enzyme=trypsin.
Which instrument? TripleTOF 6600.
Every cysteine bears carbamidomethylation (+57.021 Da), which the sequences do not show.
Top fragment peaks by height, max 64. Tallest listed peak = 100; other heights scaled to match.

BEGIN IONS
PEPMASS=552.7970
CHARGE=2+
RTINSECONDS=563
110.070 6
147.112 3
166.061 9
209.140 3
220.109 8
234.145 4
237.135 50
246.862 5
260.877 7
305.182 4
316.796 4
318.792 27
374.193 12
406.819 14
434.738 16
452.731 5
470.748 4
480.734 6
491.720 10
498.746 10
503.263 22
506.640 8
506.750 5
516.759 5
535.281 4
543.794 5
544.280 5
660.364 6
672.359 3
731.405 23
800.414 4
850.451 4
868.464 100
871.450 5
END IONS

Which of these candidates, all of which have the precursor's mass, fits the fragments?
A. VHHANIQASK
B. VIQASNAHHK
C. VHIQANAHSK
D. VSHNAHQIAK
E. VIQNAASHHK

Selected: A, VHHANIQASK. A count of matched b and y ions gives 13 for A, 2 for B, 7 for C, 2 for D and 2 for E.

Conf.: near certain, 99%
Assigned peaks:
y1	147.112
y2	234.145
y3	305.182
y6	660.364
y7	731.405
y8	868.464
y8^2+	434.738
y9^2+	503.263
b2	237.135
b3	374.193
b6	672.359
b7	800.414
b8	871.450
y8-H2O	850.451
b9-H2O^2+	470.748
a2	209.140
p-H2O^2+	543.794
p-NH3^2+	544.280
imm(H)	110.070